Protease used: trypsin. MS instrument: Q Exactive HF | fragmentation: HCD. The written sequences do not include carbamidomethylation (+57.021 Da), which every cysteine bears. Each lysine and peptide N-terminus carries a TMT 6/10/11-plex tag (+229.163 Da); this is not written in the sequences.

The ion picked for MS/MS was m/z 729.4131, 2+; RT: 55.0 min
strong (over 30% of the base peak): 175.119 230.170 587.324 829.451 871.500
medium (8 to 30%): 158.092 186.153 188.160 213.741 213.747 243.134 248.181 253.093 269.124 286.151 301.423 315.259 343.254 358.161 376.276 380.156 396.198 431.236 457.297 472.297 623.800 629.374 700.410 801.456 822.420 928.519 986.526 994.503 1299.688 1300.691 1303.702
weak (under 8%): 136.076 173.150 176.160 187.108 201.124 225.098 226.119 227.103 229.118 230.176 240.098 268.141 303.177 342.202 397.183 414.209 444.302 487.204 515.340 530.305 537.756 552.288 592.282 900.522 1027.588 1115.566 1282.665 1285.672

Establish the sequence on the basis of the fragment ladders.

The precursor ion at m/z 729.4131 carries charge 2+, so its neutral mass is 1456.812 Da.

In the y series, reading runs from the C-terminus and begins at water plus a proton (19.018):
y1 175.119: +156.101 = R
y2 303.177: +128.058 = Q
y3 431.236: +128.059 = Q
y4 530.305: +99.069 = V
y5 629.374: +99.069 = V
y7 871.500: +242.126 = a gap, perhaps E + L/I
y8 986.526: +115.026 = D
y9 1115.566: +129.040 = E
From the end of the y ladder to the whole peptide (MH+): 342.25 = L/I with the terminal +229.16

b series, reading in from the N-terminus, initial value a proton (1.007):
b1 343.254: +342.247 = L/I with the terminal +229.16
b2 472.297: +129.043 = E
b3 587.324: +115.027 = D
b4 700.410: +113.086 = L/I
b5 829.451: +129.041 = E
b6 928.519: +99.068 = V
b7 1027.588: +99.069 = V
From the final b ion to the whole peptide (MH+ minus water): 412.22 = an unresolved gap

This spectrum was matched to LEDLEVVQQR, which has a computed mass of 1456.809 Da. The mass differences alone cannot distinguish L from I.

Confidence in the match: high
Annotated peaks: 175.12 -> y1 | 303.18 -> y2 | 431.24 -> y3 | 530.31 -> y4 | 629.37 -> y5 | 871.50 -> y7 | 986.53 -> y8 | 1115.57 -> y9 | 343.25 -> b1 | 472.30 -> b2 | 587.32 -> b3 | 700.41 -> b4 | 829.45 -> b5 | 928.52 -> b6 | 1027.59 -> b7 | 158.09 -> y1-NH3 | 286.15 -> y2-NH3 | 414.21 -> y3-NH3 | 315.26 -> a1 | 444.30 -> a2 | 801.46 -> a5 | 900.52 -> a6 | 201.12 -> DL-CO internal | 229.12 -> DL internal | 243.13 -> LE internal | 342.20 -> LEV internal | 358.16 -> EDL internal | 487.20 -> EDLE internal | 230.17 -> whole tag